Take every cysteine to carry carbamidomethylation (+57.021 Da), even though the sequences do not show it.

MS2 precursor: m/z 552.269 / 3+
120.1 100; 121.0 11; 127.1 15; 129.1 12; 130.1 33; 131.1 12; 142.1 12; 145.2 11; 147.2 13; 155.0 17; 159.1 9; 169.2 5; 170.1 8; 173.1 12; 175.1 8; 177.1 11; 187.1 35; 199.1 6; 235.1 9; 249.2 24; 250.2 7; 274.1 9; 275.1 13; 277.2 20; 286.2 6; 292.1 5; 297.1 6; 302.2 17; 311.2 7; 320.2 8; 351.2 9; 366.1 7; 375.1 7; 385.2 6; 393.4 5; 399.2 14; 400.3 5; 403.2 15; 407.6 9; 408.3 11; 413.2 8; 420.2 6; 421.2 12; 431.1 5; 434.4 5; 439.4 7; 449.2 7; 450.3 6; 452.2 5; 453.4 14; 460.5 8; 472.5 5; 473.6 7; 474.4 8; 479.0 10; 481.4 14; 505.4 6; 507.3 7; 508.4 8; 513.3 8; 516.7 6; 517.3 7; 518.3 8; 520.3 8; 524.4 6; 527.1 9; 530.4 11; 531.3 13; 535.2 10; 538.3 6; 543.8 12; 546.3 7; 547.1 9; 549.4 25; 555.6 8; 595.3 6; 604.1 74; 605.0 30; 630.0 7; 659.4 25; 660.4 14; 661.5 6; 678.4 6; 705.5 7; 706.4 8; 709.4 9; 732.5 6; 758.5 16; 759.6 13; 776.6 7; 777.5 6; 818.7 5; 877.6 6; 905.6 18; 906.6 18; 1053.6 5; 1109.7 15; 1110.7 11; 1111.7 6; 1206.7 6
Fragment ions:
| m/z | ion |
|---|---|
| 147.2 | y1 +K |
| 393.4 | y3 +FV |
| 530.4 | y4 +H |
| 659.4 | y5 +E |
| 758.5 | y6 +V |
| 905.6 | y7 +F |
| 453.4 | y7++ |
| 527.1 | y8++ +F |
| 1109.7 | y9 +G |
| 555.6 | y9++ |
| 1206.7 | y10 +P |
| 604.1 | y10++ |
| 403.2 | y10+++ |
| 173.1 | b2 +GD |
| 320.2 | b3 +F |
| 546.3 | b5 +EP |
| 705.5 | b12++ |
| 130.1 | y1-NH3 |
| 513.3 | y4-NH3 |
| 155.0 | b2-H2O |
| 145.2 | a2 |
| 292.1 | a3 |
| 421.2 | a4 |
| 302.2 | b3-H2O or b6++ |
| 120.1 | Imm-F |
| 660.4 | y5 isotope |
| 1110.7 | y9 isotope |
Peptide: GDFEPGFFVEHFVK
Certainty: confident
PTMs: none
Elemental formula: C81H107N17O21
Backbone bonds with an ion: 12 of 13
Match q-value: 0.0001
Protein match: 3-hydroxyisobutyrate dehydrogenase (TGME49_263430, A0A125YHA8)
Measured neutral mass: 1653.785 Da
Order not shown by the fragments: G1-D2

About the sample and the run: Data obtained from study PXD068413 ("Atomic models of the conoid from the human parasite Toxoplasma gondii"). The sample was sourced from Toxoplasma gondii. The proteins underwent trypsin digestion. The mass spectrometer used for acquisition was Orbitrap Eclipse. Fragment m/z values are accurate only to about 0.5.